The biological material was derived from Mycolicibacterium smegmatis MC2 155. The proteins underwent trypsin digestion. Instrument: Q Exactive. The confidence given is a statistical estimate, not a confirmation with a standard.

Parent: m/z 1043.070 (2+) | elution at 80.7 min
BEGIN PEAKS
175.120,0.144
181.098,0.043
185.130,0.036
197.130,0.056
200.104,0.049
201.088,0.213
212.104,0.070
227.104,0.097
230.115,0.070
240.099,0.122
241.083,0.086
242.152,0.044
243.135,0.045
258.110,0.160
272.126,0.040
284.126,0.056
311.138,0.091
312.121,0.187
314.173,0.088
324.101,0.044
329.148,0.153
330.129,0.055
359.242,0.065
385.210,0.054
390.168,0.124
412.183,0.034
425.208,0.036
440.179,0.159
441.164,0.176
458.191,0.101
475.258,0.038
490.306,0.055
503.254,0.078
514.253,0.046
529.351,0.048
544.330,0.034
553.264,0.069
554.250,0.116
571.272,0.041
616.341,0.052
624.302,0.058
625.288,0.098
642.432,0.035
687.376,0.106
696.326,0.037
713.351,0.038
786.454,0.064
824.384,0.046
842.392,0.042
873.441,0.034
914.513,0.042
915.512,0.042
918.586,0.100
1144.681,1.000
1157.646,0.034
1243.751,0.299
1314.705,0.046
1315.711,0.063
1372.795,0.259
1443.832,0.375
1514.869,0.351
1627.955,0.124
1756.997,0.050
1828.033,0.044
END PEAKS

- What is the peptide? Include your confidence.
  QEAELAAEVPEYLLAVLAR (prob. 99%)

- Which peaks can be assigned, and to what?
  1144.68,y10
1443.83,y13
1514.87,y14
1243.75,y11
1372.80,y12
201.09,internal EA
312.12,b3-NH3
441.16,b4-NH3
258.11,b2
440.18,b4-H2O
329.15,b3
175.12,y1
1627.96,y15
390.17,internal PEY
240.10,b2-H2O
554.25,b5-NH3
687.38,internal PEYLLA
458.19,b4
918.59,y8
625.29,b6-NH3
227.10,internal PE
311.14,b3-H2O
314.17,internal AEL
241.08,b2-NH3
503.25,internal PEYL
230.12,a2
553.26,b5-H2O
359.24,y3
624.30,b6-H2O
197.13,internal VP
330.13,internal EAE
385.21,internal AELA
616.34,internal PEYLL
1757.00,y16
529.35,y5
824.38,b8-H2O
243.14,internal EL
1828.03,y17
914.51,y17++
842.39,b8
571.27,b5
272.13,internal AAE
713.35,b7
696.33,b7-NH3
185.13,internal LA
642.43,y6